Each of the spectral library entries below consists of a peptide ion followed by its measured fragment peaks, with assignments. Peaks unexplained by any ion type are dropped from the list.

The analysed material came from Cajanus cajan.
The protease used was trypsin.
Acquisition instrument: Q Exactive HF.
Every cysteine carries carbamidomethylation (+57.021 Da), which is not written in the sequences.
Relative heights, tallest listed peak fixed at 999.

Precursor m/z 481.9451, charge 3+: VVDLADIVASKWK
147.113 : 31 y1+,
159.091 : 62 W immonium,
171.149 : 599 a2+,
185.128 : 37 int. LA,
199.144 : 127 b2+,
201.123 : 999 int. DL-CO,
215.103 : 39 int. VD,
216.134 : 159 int. SK,
229.119 : 474 int. DL,
287.171 : 95 int. ASK,
300.155 : 341 int. DLA,
314.171 : 51 b3+,
315.182 : 40 y2-H2O+,
328.186 : 125 int. VDL,
333.192 : 236 y2+,
399.223 : 121 int. VDLA,
415.182 : 239 int. DLAD,
461.287 : 49 y3+,
473.251 : 129 int. ASKW,
509.292 : 36 y9++,
548.320 : 140 y4+,
619.357 : 372 y5+,
718.425 : 391 y6+,
831.510 : 167 y7+,
946.535 : 212 y8+,
1017.569 : 210 y9+
How sure: 0.99